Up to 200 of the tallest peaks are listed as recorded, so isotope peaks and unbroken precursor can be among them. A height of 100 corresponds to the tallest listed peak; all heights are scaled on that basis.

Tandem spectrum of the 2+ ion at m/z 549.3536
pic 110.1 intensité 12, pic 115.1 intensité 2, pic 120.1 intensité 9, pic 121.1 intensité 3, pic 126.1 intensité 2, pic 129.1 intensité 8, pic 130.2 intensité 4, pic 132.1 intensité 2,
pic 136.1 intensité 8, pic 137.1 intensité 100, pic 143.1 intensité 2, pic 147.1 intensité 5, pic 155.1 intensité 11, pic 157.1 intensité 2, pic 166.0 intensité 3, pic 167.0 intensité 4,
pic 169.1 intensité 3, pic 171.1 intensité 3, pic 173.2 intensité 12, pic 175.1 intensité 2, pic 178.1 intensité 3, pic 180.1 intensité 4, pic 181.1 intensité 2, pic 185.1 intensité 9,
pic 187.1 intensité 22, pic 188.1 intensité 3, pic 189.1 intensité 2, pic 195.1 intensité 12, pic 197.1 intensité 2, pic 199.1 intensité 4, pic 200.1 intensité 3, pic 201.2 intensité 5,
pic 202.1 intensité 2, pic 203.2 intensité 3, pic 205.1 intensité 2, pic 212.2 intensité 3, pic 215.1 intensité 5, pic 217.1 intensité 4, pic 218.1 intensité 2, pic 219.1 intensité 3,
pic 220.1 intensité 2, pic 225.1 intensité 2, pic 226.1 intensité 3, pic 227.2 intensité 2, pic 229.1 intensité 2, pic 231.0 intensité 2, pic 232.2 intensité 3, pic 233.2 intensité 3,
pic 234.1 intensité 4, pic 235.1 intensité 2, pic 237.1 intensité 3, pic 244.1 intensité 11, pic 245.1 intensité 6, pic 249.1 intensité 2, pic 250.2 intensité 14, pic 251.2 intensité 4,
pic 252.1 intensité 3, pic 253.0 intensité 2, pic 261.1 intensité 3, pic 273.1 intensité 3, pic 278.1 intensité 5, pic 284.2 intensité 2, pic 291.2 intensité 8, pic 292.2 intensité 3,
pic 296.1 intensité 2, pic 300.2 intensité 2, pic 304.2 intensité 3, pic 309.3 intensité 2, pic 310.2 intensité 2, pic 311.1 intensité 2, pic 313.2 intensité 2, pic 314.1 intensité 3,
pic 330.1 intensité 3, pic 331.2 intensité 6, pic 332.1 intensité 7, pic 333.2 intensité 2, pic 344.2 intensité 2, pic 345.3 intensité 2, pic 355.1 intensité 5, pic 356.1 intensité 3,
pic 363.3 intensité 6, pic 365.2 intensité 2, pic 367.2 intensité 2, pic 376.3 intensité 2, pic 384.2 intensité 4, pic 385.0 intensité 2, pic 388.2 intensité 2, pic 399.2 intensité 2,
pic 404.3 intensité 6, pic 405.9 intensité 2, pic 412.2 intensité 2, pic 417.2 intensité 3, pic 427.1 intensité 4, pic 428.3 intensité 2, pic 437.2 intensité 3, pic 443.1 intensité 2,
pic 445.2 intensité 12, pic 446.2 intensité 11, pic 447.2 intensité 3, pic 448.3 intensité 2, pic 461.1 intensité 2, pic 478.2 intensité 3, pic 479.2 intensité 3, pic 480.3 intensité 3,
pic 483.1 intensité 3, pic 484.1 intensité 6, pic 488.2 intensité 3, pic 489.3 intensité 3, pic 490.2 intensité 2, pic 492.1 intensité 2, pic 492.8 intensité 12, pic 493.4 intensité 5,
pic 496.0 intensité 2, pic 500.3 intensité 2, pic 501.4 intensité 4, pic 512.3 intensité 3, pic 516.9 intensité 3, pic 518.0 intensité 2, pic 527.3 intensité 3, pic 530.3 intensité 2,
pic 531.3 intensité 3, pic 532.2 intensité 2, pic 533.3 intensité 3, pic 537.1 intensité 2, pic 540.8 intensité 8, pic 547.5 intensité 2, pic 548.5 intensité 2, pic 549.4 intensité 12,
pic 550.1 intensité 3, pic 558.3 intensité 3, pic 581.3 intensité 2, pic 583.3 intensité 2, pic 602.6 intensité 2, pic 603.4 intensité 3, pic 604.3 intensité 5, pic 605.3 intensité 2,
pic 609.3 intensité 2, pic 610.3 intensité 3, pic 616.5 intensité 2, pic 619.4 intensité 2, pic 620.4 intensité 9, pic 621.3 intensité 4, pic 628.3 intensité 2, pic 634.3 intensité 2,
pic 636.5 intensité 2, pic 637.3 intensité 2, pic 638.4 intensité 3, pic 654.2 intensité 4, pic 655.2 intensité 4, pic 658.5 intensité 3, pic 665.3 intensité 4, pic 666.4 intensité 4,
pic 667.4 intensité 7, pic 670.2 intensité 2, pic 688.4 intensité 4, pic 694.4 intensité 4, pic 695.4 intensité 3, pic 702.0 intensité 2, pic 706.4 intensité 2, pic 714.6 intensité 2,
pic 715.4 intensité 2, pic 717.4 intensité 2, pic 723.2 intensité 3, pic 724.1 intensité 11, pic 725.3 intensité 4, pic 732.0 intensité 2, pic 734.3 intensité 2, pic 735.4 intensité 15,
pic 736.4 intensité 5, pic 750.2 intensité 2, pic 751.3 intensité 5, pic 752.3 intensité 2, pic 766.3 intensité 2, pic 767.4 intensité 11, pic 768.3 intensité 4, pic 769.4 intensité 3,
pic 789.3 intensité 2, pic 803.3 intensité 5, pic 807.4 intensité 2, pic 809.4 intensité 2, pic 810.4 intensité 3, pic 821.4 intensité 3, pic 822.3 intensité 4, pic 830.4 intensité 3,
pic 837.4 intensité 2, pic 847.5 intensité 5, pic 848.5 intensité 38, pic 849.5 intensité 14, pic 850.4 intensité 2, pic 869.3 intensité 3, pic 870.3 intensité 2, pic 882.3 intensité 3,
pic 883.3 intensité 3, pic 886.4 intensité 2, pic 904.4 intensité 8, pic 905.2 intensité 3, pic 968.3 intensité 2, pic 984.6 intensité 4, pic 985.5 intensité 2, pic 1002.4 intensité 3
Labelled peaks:
m/z 137.1: y1-H2O
m/z 155.1: y1
m/z 232.2: b2-H2O
m/z 250.2: b2
m/z 291.2: y2
m/z 345.3: b3-H2O
m/z 363.3: b3
m/z 404.3: y3
m/z 478.2: b4
m/z 492.8: y8++
m/z 533.3: y4
m/z 620.4: y5
m/z 621.3: y5 isotope
m/z 694.4: b6
m/z 735.4: y6
m/z 736.4: y6 isotope
m/z 830.4: y7-H2O
m/z 848.5: y7
m/z 849.5: y7 isotope
m/z 984.6: y8
m/z 985.5: y8 isotope
Likeliest peptide: LK(+8)IDSEIK(+8)K(+8)
Match probability: 0.99
Modified residues: a heavy SILAC label on K2, a heavy SILAC label on K8 and a heavy SILAC label on K9
Elemental formula: C30[13C]18H88N6[15N]6O15
Calculated mass: 1096.6918 Da
Matched intensity: 30%
Protein's organism: Homo sapiens

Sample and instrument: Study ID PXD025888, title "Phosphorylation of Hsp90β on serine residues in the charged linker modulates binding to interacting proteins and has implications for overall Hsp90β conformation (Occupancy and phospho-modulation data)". The sample was taken from Homo sapiens. Source instrument: Orbitrap Fusion. MS2 resolution: low (0.5 m/z tolerance).